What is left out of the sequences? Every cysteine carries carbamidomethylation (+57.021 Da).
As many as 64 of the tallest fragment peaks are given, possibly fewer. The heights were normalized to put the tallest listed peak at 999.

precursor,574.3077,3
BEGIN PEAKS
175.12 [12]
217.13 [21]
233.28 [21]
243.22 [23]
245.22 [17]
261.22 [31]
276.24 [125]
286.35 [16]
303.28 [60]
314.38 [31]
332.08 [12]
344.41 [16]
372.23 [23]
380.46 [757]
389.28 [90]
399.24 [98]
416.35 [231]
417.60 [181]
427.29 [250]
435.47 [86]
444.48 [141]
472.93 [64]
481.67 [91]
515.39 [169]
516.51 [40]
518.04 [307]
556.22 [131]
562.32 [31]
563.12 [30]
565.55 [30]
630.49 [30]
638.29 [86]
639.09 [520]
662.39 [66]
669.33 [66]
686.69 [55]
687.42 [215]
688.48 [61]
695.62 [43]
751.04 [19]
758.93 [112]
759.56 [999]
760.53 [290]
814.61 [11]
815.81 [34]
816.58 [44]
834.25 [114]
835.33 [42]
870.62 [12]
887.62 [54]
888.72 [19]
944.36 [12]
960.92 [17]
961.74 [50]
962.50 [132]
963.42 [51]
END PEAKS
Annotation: 175.12: y1; 303.28: y2; 416.35: y3; 515.39: y4; 662.39: y5; 759.56: y6; 380.46: y6 2+; 887.62: y7; 444.48: y7 2+; 518.04: y8 2+; 639.09: y10 2+; 695.62: y11 2+; 261.22: b2; 687.42: b6; 962.50: b8; 481.67: b8 2+; 399.24: y3-NH3; 243.22: b2-H2O; 427.29: b4-H2O; 556.22: b5-H2O; 669.33: b6-H2O; 472.93: b8-H2O 2+; 516.51: y4 M+1; 688.48: b6 M+1; 760.53: y6 M+1; 888.72: y7 M+1; 963.42: b8 M+1
Match: EMAIELFQPFVIQR
Reliability: very high
Mods: none; Chemical formula: C80H125N19O21S; Explained intensity: 78%; Neutral mass: 1719.901 Da; Order not fixed by the main ion series: E1-M2, E5-L6

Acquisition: Species in the dataset: Synechococcus sp. and Picosynechococcus sp. PCC 7002. In vivo biotin-phenol/H2O2 labelling, bead-beating lysis in RIPA buffer, streptavidin bead enrichment, on-bead trypsin digestion, STAGE-tip desalting; nanoLC on BEH C18 with a 160 min gradient, Q Exactive HF-X top-12 DDA; MaxQuant LFQ. The sample: strain: PCC 7002; material: cells; medium: A+ medium, 37 °C, continuous light; treatment: biotin-phenol 2.5 mM 30 min then H2O2 10 mM 1 min (APEX2 labelling); extract: streptavidin enrichment of biotinylated proteins, on-bead trypsin digest. Proteins were proteolysed with trypsin. The instrument was Q Exactive HF-X. Fragments were measured at unit resolution, so match them within 0.5 m/z.